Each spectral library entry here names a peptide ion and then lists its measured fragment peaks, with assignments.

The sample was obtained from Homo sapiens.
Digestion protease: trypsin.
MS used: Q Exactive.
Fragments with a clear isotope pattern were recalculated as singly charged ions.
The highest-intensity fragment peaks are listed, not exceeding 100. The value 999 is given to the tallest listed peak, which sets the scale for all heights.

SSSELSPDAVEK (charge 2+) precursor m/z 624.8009
147.076 : 209 <a2>,
147.113 : 163 <y1>,
173.128 : 231 <int. LS-28>,
175.071 : 180 <b2>,
175.118 : 170,
185.164 : 119,
199.071 : 120 <int. SE-18>,
199.108 : 135,
201.124 : 129 <int. LS>,
217.081 : 243 <int. SE>,
225.043 : 241,
239.095 : 567,
243.312 : 103,
244.093 : 148 <b3-18>,
258.146 : 124 <y2-18>,
276.158 : 122 <y2>,
284.160 : 144,
298.705 : 108,
312.155 : 135,
345.144 : 113,
373.135 : 158 <b4-18>,
377.243 : 259,
446.260 : 200 <y4>,
448.222 : 116,
454.737 : 121,
479.699 : 127,
492.243 : 111,
514.464 : 131,
549.257 : 177,
658.340 : 783 <y6>,
745.369 : 999 <y7>,
746.390 : 215,
746.535 : 144,
782.350 : 137,
804.387 : 447,
858.460 : 494 <y8>,
987.505 : 225 <y9>,
1047.475 : 230,
1246.571 : 446
Conf.: 99%